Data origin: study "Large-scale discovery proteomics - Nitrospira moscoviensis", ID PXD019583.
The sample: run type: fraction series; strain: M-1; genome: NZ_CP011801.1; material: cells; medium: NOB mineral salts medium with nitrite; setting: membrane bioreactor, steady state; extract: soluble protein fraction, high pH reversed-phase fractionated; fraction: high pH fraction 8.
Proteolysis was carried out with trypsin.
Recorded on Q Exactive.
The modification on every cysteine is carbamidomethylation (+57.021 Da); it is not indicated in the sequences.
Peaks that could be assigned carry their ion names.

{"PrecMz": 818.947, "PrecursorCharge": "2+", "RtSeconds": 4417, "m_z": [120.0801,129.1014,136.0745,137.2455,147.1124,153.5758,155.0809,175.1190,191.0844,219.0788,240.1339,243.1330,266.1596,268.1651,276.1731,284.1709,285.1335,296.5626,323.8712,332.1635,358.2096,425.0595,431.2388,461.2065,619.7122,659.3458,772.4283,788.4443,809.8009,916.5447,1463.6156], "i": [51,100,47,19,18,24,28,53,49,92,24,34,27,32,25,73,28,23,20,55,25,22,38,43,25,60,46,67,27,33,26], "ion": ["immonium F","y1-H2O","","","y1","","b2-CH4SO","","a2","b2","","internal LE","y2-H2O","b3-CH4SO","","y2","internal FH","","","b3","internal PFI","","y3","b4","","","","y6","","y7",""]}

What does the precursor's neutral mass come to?
1635.879 Da, i.e. (m/z − 1.00728) × 2.

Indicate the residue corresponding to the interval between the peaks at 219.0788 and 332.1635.
Difference 113.0847, in line with leucine or isoleucine (L/I) (residue mass 113.0841).

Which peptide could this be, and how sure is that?
M[Oxidation]ALELFKPFIFHK
How sure: secure

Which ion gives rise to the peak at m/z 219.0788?
The peak at m/z 219.0788 is the ion b2, which here means the first 2 residues (MA), charge 1+.

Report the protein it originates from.
DNA-directed RNA polymerase subunit beta' (rpoC, A0A0K2G9J9), residues 373 to 385.

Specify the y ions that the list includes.
y1, y2, y3, y6 and y7.

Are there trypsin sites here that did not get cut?
It has none.